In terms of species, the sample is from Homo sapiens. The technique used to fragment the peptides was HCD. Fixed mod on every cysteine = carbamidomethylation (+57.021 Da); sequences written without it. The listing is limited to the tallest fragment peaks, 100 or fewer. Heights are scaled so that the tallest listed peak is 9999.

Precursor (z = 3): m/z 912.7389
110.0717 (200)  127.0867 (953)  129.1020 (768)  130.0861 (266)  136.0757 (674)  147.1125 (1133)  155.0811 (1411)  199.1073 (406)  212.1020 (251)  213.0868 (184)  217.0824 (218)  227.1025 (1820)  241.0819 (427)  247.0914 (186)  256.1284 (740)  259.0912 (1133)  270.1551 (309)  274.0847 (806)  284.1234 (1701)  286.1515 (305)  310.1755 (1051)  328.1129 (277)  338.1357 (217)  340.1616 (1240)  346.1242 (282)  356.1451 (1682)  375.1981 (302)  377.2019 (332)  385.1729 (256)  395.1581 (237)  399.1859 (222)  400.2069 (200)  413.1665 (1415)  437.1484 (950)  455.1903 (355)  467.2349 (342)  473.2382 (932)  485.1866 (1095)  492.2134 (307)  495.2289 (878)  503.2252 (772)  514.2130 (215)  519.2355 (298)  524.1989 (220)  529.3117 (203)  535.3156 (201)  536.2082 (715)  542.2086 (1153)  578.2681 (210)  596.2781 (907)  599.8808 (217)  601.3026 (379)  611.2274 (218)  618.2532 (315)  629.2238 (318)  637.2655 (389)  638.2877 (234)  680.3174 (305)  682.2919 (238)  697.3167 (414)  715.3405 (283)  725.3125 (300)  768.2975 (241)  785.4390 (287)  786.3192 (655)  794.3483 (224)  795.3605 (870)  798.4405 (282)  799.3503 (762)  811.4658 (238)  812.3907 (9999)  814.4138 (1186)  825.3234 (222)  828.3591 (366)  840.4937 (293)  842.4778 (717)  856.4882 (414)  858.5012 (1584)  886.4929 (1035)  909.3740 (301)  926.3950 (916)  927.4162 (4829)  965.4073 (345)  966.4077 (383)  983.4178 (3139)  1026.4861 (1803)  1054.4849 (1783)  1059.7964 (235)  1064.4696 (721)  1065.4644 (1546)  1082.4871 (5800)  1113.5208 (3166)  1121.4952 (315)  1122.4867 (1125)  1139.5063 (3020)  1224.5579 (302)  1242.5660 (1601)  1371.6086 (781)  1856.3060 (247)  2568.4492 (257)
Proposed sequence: AATNHTTDNGVGPEEESVDPNQYYK
Assignment confidence: confident
Other possibilities: none found
Modified residues: none | Formula: C115H170N32O46 | Calculated monoisotopic mass: 2735.1947 Da | Precursor error: +0.1 ppm | Taxon: Homo sapiens
Ions assigned:
- 812.3907: y6
- 1082.4871: b11
- 927.4162: y7
- 1113.5208: y9
- 983.4178: b10
- 1139.5063: b12
- 227.1025: int PE
- 1026.4861: y8
- 1054.4849: a11
- 284.1234: int GPE
- 356.1451: int PEE
- 1242.5660: y10
- 1065.4644: b11-NH3
- 413.1665: int GPEE
- 155.0811: int GP
- 340.1616: b4-H2O
- 259.0912: int EE
- 147.1125: y1
- 1122.4867: b12-NH3
- 485.1866: int PEEE
- 310.1755: y2
- 127.0867: int GP-CO
- 473.2382: y3
- 926.3950: b9
- 596.2781: b6
- 495.2289: b5
- 795.3605: y6-NH3
- 1371.6086: y11
- 503.2252: int PNQY
- 129.1020: y1-H2O
- 799.3503: y13^2+
- 1064.4696: b11-H2O
- 136.0757: Y immonium
- 241.0819: int EE-H2O
- 697.3167: b7
- 199.1073: int PE-CO
- 966.4077: b10-H2O iso1
- 601.3026: y4
- 455.1903: b9-NH3^2+
- 965.4073: b10-H2O
- 467.2349: a5
- 1121.4952: y20^2+
- 492.2134: b10^2+
- 1224.5579: y10-H2O
- 909.3740: b9-NH3
- 715.3405: y5
- 346.1242: int EES
- 328.1129: int EES-H2O
- 130.0861: y1-NH3
- 212.1020: int PN
- 794.3483: b8-H2O
- 399.1859: int SVDP
- 217.0824: int TD
- 338.1357: int PEE-H2O
- 578.2681: b6-H2O
- 110.0717: H immonium
- 213.0868: int DP